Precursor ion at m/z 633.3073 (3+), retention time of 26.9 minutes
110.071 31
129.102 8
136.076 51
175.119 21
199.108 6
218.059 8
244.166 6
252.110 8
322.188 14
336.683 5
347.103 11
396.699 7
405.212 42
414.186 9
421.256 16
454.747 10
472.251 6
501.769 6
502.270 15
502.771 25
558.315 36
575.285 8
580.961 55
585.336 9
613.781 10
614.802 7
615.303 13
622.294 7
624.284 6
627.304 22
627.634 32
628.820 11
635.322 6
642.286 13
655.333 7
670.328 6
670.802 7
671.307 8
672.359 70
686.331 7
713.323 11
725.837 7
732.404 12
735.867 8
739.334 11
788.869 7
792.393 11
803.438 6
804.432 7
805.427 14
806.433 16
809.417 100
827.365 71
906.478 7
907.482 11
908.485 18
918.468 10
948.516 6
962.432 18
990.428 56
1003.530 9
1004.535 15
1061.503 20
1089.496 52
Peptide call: [Acetyl]-DNRVDANYVHNHVFR, 60%
Interpreted peaks:
  110.071 immonium H
  136.076 immonium Y
  175.119 y1+
  252.110 internal HN
  322.188 y2+
  336.683 y5++
  396.699 y6-NH3++
  405.212 y6++
  414.186 b7++
  421.256 y3+
  454.747 y7++
  558.315 y4+
  580.961 y14+++
  613.781 b10++
  627.304 precursor-H2O+++
  627.634 precursor-NH3+++
  628.820 y10++
  642.286 b5+
  655.333 y5-NH3+
  670.802 b11++
  671.307 b11++ iso1
  672.359 y5+
  686.331 y11++
  713.323 b6+
  735.867 y12++
  739.334 b12++
  788.869 b13++
  792.393 y6-NH3+
  809.417 y6+
  827.365 b7+
  908.485 y7+
  962.432 a8+
  990.428 b8+
  1061.503 a9+
  1089.496 b9+

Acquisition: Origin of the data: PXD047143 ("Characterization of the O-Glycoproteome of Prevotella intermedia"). Sample from Prevotella intermedia ATCC 25611 = DSM 20706. Sample conditions: strain: ATCC 25611. The proteins had been digested by trypsin. Spectra were acquired on Orbitrap Fusion Lumos.